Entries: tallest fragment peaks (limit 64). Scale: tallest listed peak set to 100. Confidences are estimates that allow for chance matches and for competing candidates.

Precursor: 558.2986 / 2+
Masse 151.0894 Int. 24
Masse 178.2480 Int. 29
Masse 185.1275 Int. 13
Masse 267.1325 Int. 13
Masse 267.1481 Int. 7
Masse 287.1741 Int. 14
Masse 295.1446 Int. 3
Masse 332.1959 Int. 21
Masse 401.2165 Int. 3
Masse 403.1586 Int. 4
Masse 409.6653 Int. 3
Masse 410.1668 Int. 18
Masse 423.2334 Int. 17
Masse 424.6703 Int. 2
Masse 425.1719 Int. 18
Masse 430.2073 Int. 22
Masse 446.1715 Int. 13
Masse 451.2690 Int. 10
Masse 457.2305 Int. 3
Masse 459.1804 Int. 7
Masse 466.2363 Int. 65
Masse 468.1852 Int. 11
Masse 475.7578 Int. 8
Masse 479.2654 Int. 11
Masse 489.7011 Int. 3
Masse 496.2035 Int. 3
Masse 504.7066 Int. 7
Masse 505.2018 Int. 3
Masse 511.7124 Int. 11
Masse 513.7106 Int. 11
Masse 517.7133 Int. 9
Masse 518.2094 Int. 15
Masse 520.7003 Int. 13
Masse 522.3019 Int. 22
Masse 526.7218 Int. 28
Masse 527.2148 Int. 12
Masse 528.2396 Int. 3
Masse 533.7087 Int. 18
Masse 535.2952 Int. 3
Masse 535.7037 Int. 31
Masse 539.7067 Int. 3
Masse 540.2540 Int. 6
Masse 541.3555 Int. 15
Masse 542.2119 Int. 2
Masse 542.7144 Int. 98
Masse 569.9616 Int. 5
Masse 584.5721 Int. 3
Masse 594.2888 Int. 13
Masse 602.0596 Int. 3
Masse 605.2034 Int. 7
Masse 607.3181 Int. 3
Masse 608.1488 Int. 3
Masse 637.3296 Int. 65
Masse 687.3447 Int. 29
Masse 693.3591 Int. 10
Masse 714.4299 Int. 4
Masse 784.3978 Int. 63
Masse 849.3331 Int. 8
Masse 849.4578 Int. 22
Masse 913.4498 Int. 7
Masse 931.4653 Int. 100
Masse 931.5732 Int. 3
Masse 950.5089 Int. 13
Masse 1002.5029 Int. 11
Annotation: 267.1325 = y2 | 423.2334 = y3 | 522.3019 = y4 | 637.3296 = y5 | 784.3978 = y6 | 931.4653 = y7 | 466.2363 = y7^2+ | 1002.5029 = y8 | 185.1275 = b2 | 332.1959 = b3 | 479.2654 = b4 | 594.2888 = b5 | 693.3591 = b6 | 849.4578 = b7 | 950.5089 = b8 | 475.7578 = b8^2+ | 913.4498 = y7-18 | 457.2305 = y7-18^2+ | 451.2690 = a4 | 267.1481 = int FF-28 | 295.1446 = int FF | 410.1668 = int FFD
Top hit: IAFFDVRTF
Conf.: 99%
Modifications: none
Intensity explained: 50%
Backbone bonds with an ion: 8 of 8
Taxon: Homo sapiens
Order taken from the database: none

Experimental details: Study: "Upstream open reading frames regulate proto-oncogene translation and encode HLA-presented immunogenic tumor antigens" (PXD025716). Sample from Homo sapiens. Immunopeptidome study searching for HLA class I ligands derived from upstream open reading frames (uORFs) in malignant and benign tissues to find tumor-associated antigens. This deposit holds only benign CD34-enriched hematopoietic progenitor cells from five donors, each measured in 3 to 5 technical replicate injections. Sample conditions: material: CD34-enriched hematopoietic progenitor cells from mobilized blood; clinical group: benign (no hematological malignancy); extract: HLA class I peptides (W6/32 immunoaffinity); method: nano-LC-MS/MS, Orbitrap Fusion Lumos, CID, positive. No enzymatic digestion preceded the measurement of these peptides. Fragmentation was carried out by CID.